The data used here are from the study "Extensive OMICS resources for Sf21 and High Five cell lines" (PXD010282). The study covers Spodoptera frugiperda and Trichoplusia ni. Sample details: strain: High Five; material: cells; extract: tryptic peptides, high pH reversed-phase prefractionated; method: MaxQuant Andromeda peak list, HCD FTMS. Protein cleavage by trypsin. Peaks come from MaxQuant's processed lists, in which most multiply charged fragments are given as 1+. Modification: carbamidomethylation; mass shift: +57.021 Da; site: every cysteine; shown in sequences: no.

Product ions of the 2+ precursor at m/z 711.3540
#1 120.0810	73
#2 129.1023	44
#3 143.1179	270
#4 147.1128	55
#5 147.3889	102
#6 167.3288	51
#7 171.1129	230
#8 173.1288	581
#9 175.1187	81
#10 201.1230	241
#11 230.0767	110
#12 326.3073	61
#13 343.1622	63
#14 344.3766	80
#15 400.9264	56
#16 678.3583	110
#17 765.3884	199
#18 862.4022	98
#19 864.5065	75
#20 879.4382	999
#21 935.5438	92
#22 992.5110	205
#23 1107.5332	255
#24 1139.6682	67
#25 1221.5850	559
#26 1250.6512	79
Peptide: SINDINSFNLER - 99%
Modified residues: none
Molecular formula: C60H96N18O22
Monoisotopic mass: 1420.6947 Da
Mass error: -0.9 ppm
Bonds covered: 7 of 11
Observed mass: 1420.693 Da
Order not fixed by the main ion series: S1-I2, F8-E11
Explained peaks: y1 175.12, y5 678.36, y6 765.39, y7 879.44, y8 992.51, y9 1107.53, y10 1221.59, b2 201.12, y7-NH3 862.40, a2 173.13, internal ND 230.08, internal IND 343.16, immonium F 120.08